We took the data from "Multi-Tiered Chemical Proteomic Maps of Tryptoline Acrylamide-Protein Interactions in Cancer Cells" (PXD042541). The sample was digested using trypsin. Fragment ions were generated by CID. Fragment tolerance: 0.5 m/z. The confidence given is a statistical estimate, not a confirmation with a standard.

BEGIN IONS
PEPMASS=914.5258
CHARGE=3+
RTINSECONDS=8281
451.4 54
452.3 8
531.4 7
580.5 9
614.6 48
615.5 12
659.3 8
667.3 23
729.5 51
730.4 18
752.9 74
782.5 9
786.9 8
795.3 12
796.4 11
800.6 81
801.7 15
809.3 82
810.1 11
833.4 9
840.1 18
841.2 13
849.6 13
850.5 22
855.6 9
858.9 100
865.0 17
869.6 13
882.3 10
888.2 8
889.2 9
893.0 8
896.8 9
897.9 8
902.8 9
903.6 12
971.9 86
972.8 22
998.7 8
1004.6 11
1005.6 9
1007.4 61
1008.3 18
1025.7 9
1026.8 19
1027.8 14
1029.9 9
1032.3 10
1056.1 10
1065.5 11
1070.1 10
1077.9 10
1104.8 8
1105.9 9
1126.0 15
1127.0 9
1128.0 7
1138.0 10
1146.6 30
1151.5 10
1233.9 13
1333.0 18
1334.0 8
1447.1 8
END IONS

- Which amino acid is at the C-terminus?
  Lysine (K).

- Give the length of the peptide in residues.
  It has 19 residues.

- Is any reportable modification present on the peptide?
  Yes (a TMTpro tag on the N-terminus and a TMTpro tag on K19).

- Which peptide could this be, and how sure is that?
  [+304.2071]-LIQSEETQVNGIVILADYK[+304.2071], high, 99%

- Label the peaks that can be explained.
  451.4 [y1+] | 614.6 [y2+] | 729.5 [y3+] | 800.6 [y4+] | 1026.8 [y6+] | 1126.0 [y7+] | 869.6 [y13++] | 531.4 [b2+] | 1004.6 [b6+] | 1105.9 [b7+] | 1233.9 [b8+] | 1333.0 [b9+] | 667.3 [b9++] | 1447.1 [b10+] | 752.9 [b11++] | 809.3 [b12++] | 858.9 [b13++] | 971.9 [b15++] | 1007.4 [b16++] | 1146.6 [b18++] | 782.5 [y4-H2O+] | 849.6 [b13-H2O++] | 452.3 [y1+ isotope] | 615.5 [y2+ isotope] | 730.4 [y3+ isotope] | 801.7 [y4+ isotope] | 1005.6 [b6+ isotope] | 1027.8 [y6+ isotope] | 1127.0 [y7+ isotope] | 1334.0 [b9+ isotope]

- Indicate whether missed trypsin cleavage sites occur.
  No site was missed.